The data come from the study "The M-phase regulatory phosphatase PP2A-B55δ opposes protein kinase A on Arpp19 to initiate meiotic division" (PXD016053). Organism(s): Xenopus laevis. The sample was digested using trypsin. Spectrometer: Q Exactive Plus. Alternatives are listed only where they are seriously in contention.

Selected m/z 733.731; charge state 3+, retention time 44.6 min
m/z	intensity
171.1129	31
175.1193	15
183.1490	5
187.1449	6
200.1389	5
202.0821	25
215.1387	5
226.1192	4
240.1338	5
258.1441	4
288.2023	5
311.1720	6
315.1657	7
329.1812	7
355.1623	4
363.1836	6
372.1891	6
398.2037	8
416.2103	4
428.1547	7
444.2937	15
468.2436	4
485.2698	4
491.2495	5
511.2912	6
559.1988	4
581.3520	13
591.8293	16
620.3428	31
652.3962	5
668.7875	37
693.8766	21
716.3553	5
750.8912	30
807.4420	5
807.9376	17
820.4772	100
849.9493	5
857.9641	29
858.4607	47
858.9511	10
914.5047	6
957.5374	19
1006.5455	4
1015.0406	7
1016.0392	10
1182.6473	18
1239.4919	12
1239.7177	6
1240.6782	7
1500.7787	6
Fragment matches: 175.12: y1 +R; 288.20: y2 +L; 444.29: y4 +GV; 581.35: y5 +H; 652.40: y6 +A; 820.48: y8 +PA; 957.54: y9 +H; 1182.65: y11 +PQ; 591.83: y11²⁺; 620.34: y12²⁺ +G; 693.88: y13²⁺ +F; 1500.78: y14 +N; 750.89: y14²⁺; 807.44: y15²⁺ +I; 857.96: y16²⁺ +T; 914.50: y17²⁺ +L; 1015.04: y19²⁺ +SN; 171.11: b2 +AV; 258.14: b3 +S; 372.19: b4 +N; 485.27: b5 +L; 1006.55: y19-NH3²⁺; 240.13: b3-H2O; 355.16: b4-NH3; 468.24: b5-NH3; 187.14: internal-LT-CO; 202.08: internal-SN; 215.14: internal-LT; 226.12: internal-PQ; 311.17: internal-NLT-H2O; 315.17: internal-SNL; 329.18: internal-NLT; 858.46: y16²⁺ iso1
Hits:
- AVSNLTINFGPQHPAAHGVLR [99%]
Mods: none; Elemental formula: C98H155N31O27; Calculated monoisotopic mass: 2198.1709 Da; Matched intensity: 76%; Bonds covered: 16 of 20; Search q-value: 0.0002; Precursor neutral mass: 2198.171 Da; Order taken from the database: A1-V2, P11-Q12, P14-A15, G18-V19